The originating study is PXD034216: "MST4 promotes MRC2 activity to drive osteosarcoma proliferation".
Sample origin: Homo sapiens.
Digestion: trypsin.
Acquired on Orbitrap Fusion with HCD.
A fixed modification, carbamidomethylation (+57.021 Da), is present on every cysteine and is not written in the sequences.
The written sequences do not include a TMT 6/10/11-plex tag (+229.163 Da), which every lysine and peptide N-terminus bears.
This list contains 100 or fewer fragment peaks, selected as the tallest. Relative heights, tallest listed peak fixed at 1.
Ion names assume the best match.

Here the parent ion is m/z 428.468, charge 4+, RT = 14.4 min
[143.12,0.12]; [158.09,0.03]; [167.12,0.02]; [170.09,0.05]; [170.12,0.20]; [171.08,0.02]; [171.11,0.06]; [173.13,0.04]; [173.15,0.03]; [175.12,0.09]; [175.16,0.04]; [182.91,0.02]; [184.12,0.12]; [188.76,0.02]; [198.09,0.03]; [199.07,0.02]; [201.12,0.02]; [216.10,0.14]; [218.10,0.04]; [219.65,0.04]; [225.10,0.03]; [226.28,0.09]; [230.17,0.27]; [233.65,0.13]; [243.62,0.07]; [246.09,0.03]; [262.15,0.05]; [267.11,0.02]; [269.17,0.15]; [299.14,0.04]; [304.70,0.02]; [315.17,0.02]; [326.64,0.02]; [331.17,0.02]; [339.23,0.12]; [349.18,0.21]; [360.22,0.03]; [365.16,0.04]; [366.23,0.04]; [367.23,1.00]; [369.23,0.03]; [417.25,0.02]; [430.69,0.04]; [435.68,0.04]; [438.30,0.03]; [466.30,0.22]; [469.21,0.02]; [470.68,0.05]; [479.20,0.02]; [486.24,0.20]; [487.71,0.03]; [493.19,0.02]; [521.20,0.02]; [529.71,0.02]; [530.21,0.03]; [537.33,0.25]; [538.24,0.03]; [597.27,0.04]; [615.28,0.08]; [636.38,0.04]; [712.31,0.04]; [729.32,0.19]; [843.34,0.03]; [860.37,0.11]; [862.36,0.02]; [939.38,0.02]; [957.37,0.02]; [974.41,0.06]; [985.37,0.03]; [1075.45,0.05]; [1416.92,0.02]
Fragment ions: 143.12 is internal VA-CO | 158.09 is y1-NH3+ | 171.11 is internal VA | 173.13 is internal VT-CO | 175.12 is y1+ | 184.12 is b1++ | 198.09 is internal TN-H2O | 201.12 is internal VT | 216.10 is internal TN | 218.10 is internal NM-CO | 225.10 is internal HS | 230.17 is cleaved tag | 233.65 is b2++ | 243.62 is y4++ | 246.09 is internal NM | 262.15 is y2+ | 267.11 is internal EH | 269.17 is b3++ | 299.14 is y5-H2O++ | 315.17 is internal VTN | 331.17 is y3-H2O+ | 339.23 is a1+ | 349.18 is y3+ | 360.22 is b5-H2O++ | 365.16 is y6++ | 367.23 is b1+ | 369.23 is b5++ | 417.25 is b6-H2O++ | 430.69 is y7++ | 438.30 is a2+ | 466.30 is b2+ | 469.21 is y4-NH3+ | 479.20 is y8-NH3++ | 486.24 is y4+ | 487.71 is y8++ | 529.71 is y9-NH3++ | 530.21 is y9-NH3++ iso1 | 537.33 is b3+ | 538.24 is y9++ | 597.27 is y5-H2O+ | 615.28 is y5+ | 712.31 is y6-NH3+ | 729.32 is y6+ | 843.34 is y7-NH3+ | 860.37 is y7+ | 957.37 is y8-NH3+ | 974.41 is y8+ | 1075.45 is y9+
Match: HVAVTNMNEHSSR
Est. probability: 0.99
PTMs: only the fixed ones; Monoisotopic mass: 1709.8470 Da; Intensity explained: 84%; Cleavages seen: 12 of 12; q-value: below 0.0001; Measured neutral mass: 1709.843 Da; Residues whose order the peaks leave open: none